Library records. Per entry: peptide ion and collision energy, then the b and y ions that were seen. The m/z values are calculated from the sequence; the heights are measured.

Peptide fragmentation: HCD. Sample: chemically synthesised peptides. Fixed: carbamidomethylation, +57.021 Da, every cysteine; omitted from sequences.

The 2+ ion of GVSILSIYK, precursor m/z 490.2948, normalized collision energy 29
-----
147.11 : 40 "y1"
157.10 : 300 "b2"
244.13 : 90 "b3"
310.18 : 150 "y2"
357.21 : 20 "b4"
423.26 : 50 "y3"
510.29 : 200 "y4"
623.38 : 510 "y5"
736.46 : 160 "y6"
823.49 : 1000 "y7"
833.48 : 10 "b8"
-----

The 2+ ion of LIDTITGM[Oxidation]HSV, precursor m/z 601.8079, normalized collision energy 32
-----
118.09 : 20 "y1"
205.12 : 50 "y2"
227.18 : 630 "b2"
342.18 : 400 "y3"
380.69 : 20 "y7++"
431.21 : 30 "y8++"
443.25 : 310 "b4"
489.21 : 80 "y4"
545.27 : 10 "y10++"
546.23 : 330 "y5"
556.33 : 10 "b5"
647.28 : 900 "y6"
760.37 : 280 "y7"
861.41 : 320 "y8"
976.44 : 1000 "y9"
998.50 : 10 "b9"
1089.52 : 80 "y10"
-----

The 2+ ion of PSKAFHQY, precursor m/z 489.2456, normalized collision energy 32
-----
182.08 : 370 "y1"
185.09 : 350 "b2"
310.14 : 220 "y2"
313.19 : 130 "b3"
334.68 : 130 "b6++"
384.22 : 140 "b4"
397.20 : 100 "y6++"
398.71 : 400 "b7++"
440.72 : 150 "y7++"
447.20 : 630 "y3"
531.29 : 90 "b5"
594.27 : 210 "y4"
665.30 : 480 "y5"
668.35 : 400 "b6"
793.40 : 460 "y6"
880.43 : 1000 "y7"
-----

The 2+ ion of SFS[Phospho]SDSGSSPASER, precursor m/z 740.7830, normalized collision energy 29
-----
175.12 : 100 "y1"
235.11 : 250 "b2"
391.19 : 160 "y3"
402.11 : 120 "b3"
559.28 : 840 "y5"
646.32 : 520 "y6"
733.35 : 350 "y7"
790.37 : 690 "y8"
877.40 : 1000 "y9"
992.43 : 410 "y10"
1079.46 : 330 "y11"
1246.46 : 180 "y12"
-----

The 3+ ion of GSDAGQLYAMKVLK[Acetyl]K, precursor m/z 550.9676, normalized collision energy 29
-----
145.06 : 150 "b2"
147.11 : 60 "y1"
260.09 : 190 "b3"
317.22 : 80 "y2"
329.24 : 20 "y5++"
331.12 : 60 "b4"
394.76 : 30 "y6++"
511.81 : 140 "y8++"
529.37 : 60 "y4"
568.35 : 250 "y9++"
632.38 : 110 "y10++"
657.47 : 70 "y5"
660.89 : 1000 "y11++"
696.41 : 530 "y12++"
753.92 : 610 "y13++"
788.51 : 90 "y6"
859.54 : 170 "y7"
1022.61 : 230 "y8"
1135.69 : 90 "y9"
-----

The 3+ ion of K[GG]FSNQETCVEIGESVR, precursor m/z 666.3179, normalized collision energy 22
-----
175.12 : 30 "y1"
274.19 : 20 "y2"
330.69 : 50 "y6++"
360.18 : 20 "b5++"
361.22 : 90 "y3"
390.21 : 60 "b2"
395.21 : 30 "y7++"
424.70 : 100 "b6++"
444.74 : 40 "y8++"
475.22 : 110 "b7++"
477.25 : 30 "b3"
490.26 : 130 "y4"
524.76 : 80 "y9++"
547.28 : 1000 "y5"
555.24 : 130 "b8++"
575.28 : 80 "y10++"
591.29 : 60 "b4"
604.77 : 170 "b9++"
639.80 : 10 "y11++"
660.37 : 500 "y6"
669.29 : 390 "b10++"
703.83 : 20 "y12++"
719.35 : 120 "b5"
725.84 : 100 "b11++"
754.35 : 30 "b12++"
789.41 : 760 "y7"
804.37 : 20 "y14++"
818.87 : 20 "b13++"
848.39 : 160 "b6"
888.48 : 300 "y8"
949.44 : 140 "b7"
1048.51 : 170 "y9"
1109.47 : 130 "b8"
1149.56 : 90 "y10"
1208.54 : 70 "b9"
1337.58 : 100 "b10"
-----

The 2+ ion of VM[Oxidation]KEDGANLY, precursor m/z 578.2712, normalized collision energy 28
-----
182.08 : 670 "y1"
247.11 : 200 "b2"
295.17 : 460 "y2"
374.17 : 50 "b7++"
375.21 : 40 "b3"
431.19 : 940 "b8++"
487.73 : 560 "b9++"
504.25 : 80 "b4"
528.74 : 20 "y9++"
537.27 : 30 "y5"
619.28 : 120 "b5"
676.30 : 40 "b6"
747.33 : 240 "b7"
781.34 : 20 "y7"
861.38 : 1000 "b8"
909.43 : 270 "y8"
974.46 : 240 "b9"
1056.47 : 100 "y9"
-----

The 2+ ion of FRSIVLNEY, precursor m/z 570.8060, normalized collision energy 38
-----
182.08 : 500 "y1"
304.18 : 70 "b2"
311.12 : 20 "y2"
391.21 : 130 "b3"
480.27 : 30 "b8++"
504.29 : 360 "b4"
603.36 : 1000 "b5"
716.45 : 500 "b6"
830.49 : 670 "b7"
959.53 : 200 "b8"
-----

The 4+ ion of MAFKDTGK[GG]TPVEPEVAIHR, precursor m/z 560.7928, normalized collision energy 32
-----
175.12 : 170 "y1"
203.08 : 160 "b2"
213.13 : 30 "y3++"
248.65 : 60 "y4++"
298.19 : 130 "y5++"
312.18 : 190 "y2"
411.24 : 400 "y7++"
425.26 : 230 "y3"
496.30 : 560 "y4"
525.29 : 50 "y9++"
547.77 : 40 "b9++"
573.82 : 180 "y10++"
593.28 : 100 "b5"
595.37 : 390 "y5"
624.34 : 80 "y11++"
694.32 : 80 "b6"
710.35 : 130 "b12++"
724.41 : 220 "y6"
751.34 : 60 "b7"
821.46 : 1000 "y7"
950.51 : 300 "y8"
1049.57 : 110 "y9"
1094.53 : 50 "b9"
1146.63 : 110 "y10"
-----

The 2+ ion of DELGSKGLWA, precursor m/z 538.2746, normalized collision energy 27
-----
245.08 : 1000 "b2"
276.13 : 210 "y2"
358.16 : 120 "b3"
415.18 : 30 "b4"
416.24 : 90 "y8++"
493.75 : 80 "b9++"
502.21 : 20 "b5"
574.33 : 40 "y5"
661.37 : 90 "y6"
687.33 : 30 "b7"
718.39 : 700 "y7"
800.41 : 390 "b8"
831.47 : 460 "y8"
986.49 : 50 "b9"
-----

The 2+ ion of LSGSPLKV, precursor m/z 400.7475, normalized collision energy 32
-----
118.09 : 140 "y1"
201.12 : 280 "b2"
228.66 : 30 "y4++"
246.18 : 640 "y2"
345.18 : 20 "b4"
359.27 : 60 "y3"
442.23 : 190 "b5"
456.32 : 570 "y4"
543.35 : 60 "y5"
555.31 : 20 "b6"
600.37 : 340 "y6"
683.41 : 30 "b7"
687.40 : 1000 "y7"
-----

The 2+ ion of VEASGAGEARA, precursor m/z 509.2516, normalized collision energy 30
-----
229.12 : 790 "b2"
246.16 : 10 "y2"
300.16 : 170 "b3"
316.16 : 10 "y7++"
317.19 : 100 "y3"
359.68 : 40 "y8++"
387.19 : 30 "b4"
395.20 : 30 "y9++"
444.21 : 10 "b5"
446.24 : 30 "y4"
459.72 : 20 "y10++"
503.26 : 280 "y5"
515.25 : 10 "b6"
574.29 : 110 "y6"
631.32 : 340 "y7"
718.35 : 480 "y8"
789.38 : 1000 "y9"
918.43 : 140 "y10"
-----

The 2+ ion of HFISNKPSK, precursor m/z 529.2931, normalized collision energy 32
-----
147.11 : 620 "y1"
234.14 : 1000 "y2"
285.13 : 820 "b2"
331.20 : 540 "y3"
398.22 : 170 "b3"
412.72 : 60 "b7++"
456.24 : 50 "b8++"
459.29 : 40 "y4"
460.76 : 30 "y8++"
573.34 : 250 "y5"
599.29 : 100 "b5"
660.37 : 270 "y6"
727.39 : 130 "b6"
920.52 : 410 "y8"
-----

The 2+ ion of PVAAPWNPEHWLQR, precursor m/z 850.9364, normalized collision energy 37
-----
175.12 : 340 "y1"
197.13 : 670 "b2"
268.17 : 1000 "b3"
303.18 : 40 "y2"
339.20 : 220 "b4"
416.26 : 70 "y3"
483.25 : 30 "y7++"
540.27 : 20 "y8++"
602.34 : 110 "y4"
739.40 : 360 "y5"
833.43 : 20 "b8"
868.44 : 60 "y6"
965.50 : 750 "y7"
1079.54 : 240 "y8"
1265.62 : 120 "y9"
1362.67 : 600 "y10"
1433.71 : 70 "y11"
1504.74 : 100 "y12"
-----